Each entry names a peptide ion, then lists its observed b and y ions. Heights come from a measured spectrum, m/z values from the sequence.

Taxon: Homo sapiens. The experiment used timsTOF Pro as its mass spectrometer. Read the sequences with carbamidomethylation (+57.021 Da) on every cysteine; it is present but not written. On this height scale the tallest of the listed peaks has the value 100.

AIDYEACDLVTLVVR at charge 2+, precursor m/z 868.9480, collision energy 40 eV
[
(373.256, 100.0%) y3
(799.540, 81.1%) y7
(823.329, 63.1%) b7
(686.456, 60.4%) y6
(1074.598, 56.7%) y9
(1145.635, 48.7%) y10
(587.388, 46.9%) y5
(914.567, 38.7%) y8
(1150.509, 27.0%) b10
]

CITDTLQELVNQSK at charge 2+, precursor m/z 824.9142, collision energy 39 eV
[
(476.246, 100.0%) y4
(575.315, 86.9%) y5
(1058.584, 86.9%) y9
(234.145, 85.3%) y2
(591.244, 81.2%) b5
(490.197, 80.3%) b4
(688.399, 75.4%) y6
(375.170, 72.9%) b3
(1274.659, 62.3%) y11
(817.441, 60.6%) y7
(832.387, 55.8%) b7
(704.328, 52.4%) b6
(961.430, 41.8%) b8
(1375.706, 33.6%) y12
(1159.632, 28.7%) y10
(945.500, 26.2%) y8
]

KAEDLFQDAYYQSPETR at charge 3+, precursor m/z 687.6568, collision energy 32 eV
[
(591.277, 100.0%) b10(2+)
(880.416, 97.8%) y7
(704.361, 90.3%) b6
(943.926, 87.3%) b16(2+)
(1043.479, 87.3%) y8
(717.353, 76.9%) y6
(589.294, 70.9%) y5
(557.293, 67.9%) b5
(502.262, 60.4%) y4
(1018.484, 53.7%) b9
(736.838, 53.0%) b12(2+)
(1181.547, 48.5%) b10
(1114.516, 42.5%) y9
(947.447, 26.9%) b8
]

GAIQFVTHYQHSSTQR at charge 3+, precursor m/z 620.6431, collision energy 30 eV
[
(745.860, 100.0%) y12(2+)
(809.890, 91.9%) y13(2+)
(672.326, 43.4%) y11(2+)
(572.268, 37.0%) y9(2+)
(843.405, 37.0%) b15(2+)
(622.792, 31.5%) y10(2+)
(715.348, 29.9%) y6
(866.432, 28.0%) y14(2+)
(503.739, 27.3%) y8(2+)
(404.225, 26.7%) y3
(358.178, 24.8%) y6(2+)
(1244.577, 24.4%) y10
(578.289, 23.8%) y5
(1006.470, 23.5%) y8
(1017.515, 22.8%) b9
(843.407, 22.2%) y7
(1143.529, 22.2%) y9
(517.277, 21.5%) b5
(491.257, 20.6%) y4
]